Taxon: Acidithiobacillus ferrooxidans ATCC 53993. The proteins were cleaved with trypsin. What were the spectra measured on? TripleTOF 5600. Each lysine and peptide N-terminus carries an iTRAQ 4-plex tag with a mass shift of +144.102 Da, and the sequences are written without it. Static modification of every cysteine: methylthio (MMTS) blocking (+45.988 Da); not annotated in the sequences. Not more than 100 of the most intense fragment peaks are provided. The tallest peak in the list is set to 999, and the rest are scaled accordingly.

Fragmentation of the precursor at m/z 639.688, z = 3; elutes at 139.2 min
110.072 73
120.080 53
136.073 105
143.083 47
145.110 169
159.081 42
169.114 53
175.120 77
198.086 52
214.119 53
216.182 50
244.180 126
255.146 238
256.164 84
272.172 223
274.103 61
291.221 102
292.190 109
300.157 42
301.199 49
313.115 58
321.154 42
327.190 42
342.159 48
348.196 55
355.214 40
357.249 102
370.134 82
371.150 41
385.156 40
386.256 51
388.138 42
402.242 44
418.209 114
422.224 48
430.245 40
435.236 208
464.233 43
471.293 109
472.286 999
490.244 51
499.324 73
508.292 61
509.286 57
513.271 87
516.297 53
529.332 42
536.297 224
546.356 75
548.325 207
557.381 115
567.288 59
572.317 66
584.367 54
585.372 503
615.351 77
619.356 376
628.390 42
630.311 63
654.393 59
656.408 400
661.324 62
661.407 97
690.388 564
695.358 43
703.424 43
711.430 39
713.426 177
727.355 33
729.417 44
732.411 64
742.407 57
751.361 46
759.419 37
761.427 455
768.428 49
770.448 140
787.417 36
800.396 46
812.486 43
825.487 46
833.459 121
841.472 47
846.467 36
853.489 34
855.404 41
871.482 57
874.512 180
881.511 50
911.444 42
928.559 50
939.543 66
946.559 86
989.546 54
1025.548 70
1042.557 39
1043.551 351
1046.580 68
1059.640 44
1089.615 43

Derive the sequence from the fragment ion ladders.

A precursor at m/z 639.688 with charge 3+ means a neutral mass of 1916.042 Da.

y ladder (C-terminus first), start = water + proton (19.018):
y1 175.120: +156.102 = R
y2 272.172: +97.052 = P
y3 435.236: +163.064 = Y
y4 548.325: +113.089 = L/I
y5 619.356: +71.031 = A
y6 690.388: +71.032 = A
y7 761.427: +71.039 = A
y8 874.512: +113.085 = L/I
y9 989.546: +115.034 = D
y10 1046.580: +57.034 = G
From the end of the y ladder to the whole peptide (MH+): 870.47 = a stretch of undetermined residues

b series, read from the N-terminus, starting from a proton (1.007):
b1 244.180: +243.173 = V with the terminal +144.10
b3 472.286: +228.106 = possibly D + L/I, or E + V, or M + P
b4 585.372: +113.086 = L/I
b5 656.408: +71.036 = A
b6 713.426: +57.018 = G
b7 770.448: +57.022 = G
b ion 1043.551: +273.103 = possibly S + W

Joining the ladders at b 770.448 and y 1046.580: 101.03 = T

These steps get as far as V[gap 228.106]LAGGTGDLAAALYPR, leaving the gaps open. L is written for L/I.

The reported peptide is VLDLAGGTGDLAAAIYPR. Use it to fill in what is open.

- LD: calculated 228.111, observed 228.106
Whole peptide: calculated 1916.049 Da, measured 1916.042.

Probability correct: 0.99
Peak assignments: 472.286 -> b3+, 690.388 -> y6+, 585.372 -> b4+, 761.427 -> y7+, 656.408 -> b5+, 619.356 -> y5+, 1043.551 -> b10+, 255.146 -> y2-NH3+, 272.172 -> y2+, 435.236 -> y3+, 548.325 -> y4+, 874.512 -> y8+, 713.426 -> b6+, 145.110 -> tag ion, 770.448 -> b7+, 244.180 -> b1+, 557.381 -> a4+, 418.209 -> y3-NH3+, 136.073 -> Imm-Y, 256.164 -> int LAA, 175.120 -> y1+, 1025.548 -> b10-H2O+, 1046.580 -> y10+, 274.103 -> int TGD, 989.546 -> y9+, 214.119 -> int AAA, 216.182 -> a1+, 143.083 -> int AA, 300.157 -> int DLA, 853.489 -> b8-H2O+